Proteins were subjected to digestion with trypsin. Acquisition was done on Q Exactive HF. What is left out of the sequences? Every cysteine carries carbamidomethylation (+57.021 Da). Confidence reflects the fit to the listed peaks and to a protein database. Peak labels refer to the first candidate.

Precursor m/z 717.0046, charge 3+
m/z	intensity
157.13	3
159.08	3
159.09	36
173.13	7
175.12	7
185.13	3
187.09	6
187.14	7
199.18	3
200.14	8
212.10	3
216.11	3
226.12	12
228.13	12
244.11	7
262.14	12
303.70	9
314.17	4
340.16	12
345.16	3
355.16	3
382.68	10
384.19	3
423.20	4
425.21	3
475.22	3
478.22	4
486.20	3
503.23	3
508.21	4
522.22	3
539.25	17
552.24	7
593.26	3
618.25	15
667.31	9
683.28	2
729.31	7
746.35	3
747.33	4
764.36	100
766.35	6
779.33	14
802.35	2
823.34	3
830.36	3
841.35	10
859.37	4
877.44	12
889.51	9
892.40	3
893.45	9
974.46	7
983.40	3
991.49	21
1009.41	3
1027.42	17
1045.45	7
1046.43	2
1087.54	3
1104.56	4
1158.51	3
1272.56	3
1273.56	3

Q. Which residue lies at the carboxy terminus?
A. Lysine, K.

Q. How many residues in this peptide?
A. Its length is 20 residues.

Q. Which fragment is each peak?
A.
- y2+, 262.14
- y3+, 425.21
- y4+, 539.25
- y5+, 667.31
- y6+, 764.36
- y6++, 382.68
- y7+, 877.44
- y8+, 991.49
- y9+, 1104.56
- b2+, 159.08
- b9+, 802.35
- b10+, 859.37
- b11+, 1045.45
- b12+, 1158.51
- b13+, 1272.56
- y4-NH3+, 522.22
- y6-H2O+, 746.35
- y6-NH3+, 747.33
- y8-NH3+, 974.46
- y9-NH3+, 1087.54
- b6-H2O+, 423.20
- b7-H2O+, 552.24
- b8-H2O+, 683.28
- b10-H2O+, 841.35
- b11-H2O+, 1027.42
- int LN-CO, 200.14
- int GPG, 212.10
- int GW-CO, 216.11
- int PQ, 226.12
- int LN, 228.13
- int GW, 244.11
- int PQN, 340.16
- int TGW, 345.16
- int PGAE, 355.16
- int PGAEM, 486.20
- int PQNY, 503.23
- int PQNYD, 618.25
- Imm-W, 159.09
- b13+ M+1, 1273.56

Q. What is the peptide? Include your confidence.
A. GTGPGAEMTGWLNLPQNYDK
P(correct): 0.99

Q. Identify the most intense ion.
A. The peak at m/z 764.36 is y6+: the last 6 residues (PQNYDK), charge 1+.